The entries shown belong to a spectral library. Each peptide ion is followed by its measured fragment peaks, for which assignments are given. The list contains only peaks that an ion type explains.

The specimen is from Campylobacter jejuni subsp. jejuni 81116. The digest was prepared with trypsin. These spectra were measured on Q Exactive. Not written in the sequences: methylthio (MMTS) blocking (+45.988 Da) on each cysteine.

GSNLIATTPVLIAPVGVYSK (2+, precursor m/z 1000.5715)
136.076 10 "Imm-Y"
259.104 48 "b3"
310.212 22 "internal PVL"
344.193 33 "a4"
353.221 15 "internal PVGV"
372.188 43 "b4"
381.251 11 "internal IAPV"
397.205 25 "y3"
485.272 13 "b5"
553.296 18 "y5"
740.389 11 "b8-H2O"
749.419 100 "y7"
820.456 52 "y8"
933.539 13 "y9"
1046.623 11 "y10"
1242.744 68 "y12"
1343.792 16 "y13"
1444.838 16 "y14"
1515.875 26 "y15"
P(correct): 99%